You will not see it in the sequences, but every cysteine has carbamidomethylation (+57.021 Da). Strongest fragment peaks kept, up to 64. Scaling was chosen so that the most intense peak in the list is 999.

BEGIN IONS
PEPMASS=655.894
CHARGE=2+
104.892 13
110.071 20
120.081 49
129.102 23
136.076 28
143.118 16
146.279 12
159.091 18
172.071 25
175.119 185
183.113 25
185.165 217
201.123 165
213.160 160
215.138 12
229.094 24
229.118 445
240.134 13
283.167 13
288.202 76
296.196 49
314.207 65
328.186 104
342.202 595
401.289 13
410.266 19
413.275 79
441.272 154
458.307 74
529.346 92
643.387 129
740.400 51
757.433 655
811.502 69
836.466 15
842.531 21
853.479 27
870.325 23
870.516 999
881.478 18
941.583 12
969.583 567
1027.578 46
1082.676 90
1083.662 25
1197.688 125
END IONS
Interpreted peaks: 175.119 y1+ +R | 288.202 y2+ +L | 401.289 y3+ +I | 458.307 y4+ +G | 529.346 y5+ +A | 643.387 y6+ +N | 757.433 y7+ +N | 870.516 y8+ +I | 969.583 y9+ +V | 1082.676 y10+ +I | 1197.688 y11+ +D | 229.118 b2+ +ID | 342.202 b3+ +I | 441.272 b4+ +V | 853.479 b8+ | 740.400 y7-NH3+ | 201.123 a2+ | 314.207 a3+ | 413.275 a4+ | 185.165 internal IV-CO | 213.160 internal IV | 229.094 internal NN | 328.186 internal DIV
Possible peptides:
1. IDIVINNAGILR	99%
Modifications: none; Formula: C58H103N17O17; Explained intensity: 90%; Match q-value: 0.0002; Taxon: Verticillium dahliae; Measured neutral mass: 1309.773 Da

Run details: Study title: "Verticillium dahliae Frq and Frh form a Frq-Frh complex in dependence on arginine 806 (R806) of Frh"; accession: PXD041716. The origin of the sample is Verticillium dahliae JR2. Sample conditions: strain: JR2; material: mycelium; medium: simulated xylem medium; time: 2 days; extract: GFP pull-down eluate. Protein digestion was performed with trypsin. Spectra were acquired on Q Exactive HF. Fragment m/z values are singly charged equivalents where a charge could be assigned, and as recorded otherwise.